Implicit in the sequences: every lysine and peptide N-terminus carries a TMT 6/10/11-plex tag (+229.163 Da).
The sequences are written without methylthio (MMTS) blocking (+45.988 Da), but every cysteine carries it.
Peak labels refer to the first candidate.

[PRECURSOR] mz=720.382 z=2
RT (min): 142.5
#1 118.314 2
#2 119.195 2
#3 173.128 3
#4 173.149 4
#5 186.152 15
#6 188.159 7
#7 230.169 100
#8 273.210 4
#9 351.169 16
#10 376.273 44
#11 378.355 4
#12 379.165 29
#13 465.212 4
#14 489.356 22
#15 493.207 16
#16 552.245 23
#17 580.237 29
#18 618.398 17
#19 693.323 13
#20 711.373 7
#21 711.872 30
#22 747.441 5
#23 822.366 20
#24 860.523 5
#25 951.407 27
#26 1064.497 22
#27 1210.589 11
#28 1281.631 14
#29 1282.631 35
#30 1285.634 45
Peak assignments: 376.273 y1 | 489.356 y2 | 618.398 y3 | 747.441 y4 | 860.523 y5 | 379.165 b1 | 493.207 b2 | 580.237 b3 | 693.323 b4 | 822.366 b5 | 951.407 b6 | 1064.497 b7 | 351.169 a1 | 465.212 a2 | 552.245 a3 | 711.373 precursor-18^2+ | 711.872 precursor-17^2+ | 230.169 whole tag
Candidates, best first:
- CNSLEEIK | 99%
Modifications: only the fixed ones | Formula: C55[13C]8H108N12[15N]2O19S2 | Explained intensity: 74% | Cleavages seen: 7 of 7 | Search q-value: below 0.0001 | Precursor neutral mass: 1438.749 Da

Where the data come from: Species listed for the study: Mus musculus and Rattus norvegicus. Proteins were proteolysed with trypsin. Instrument used: Q Exactive HF.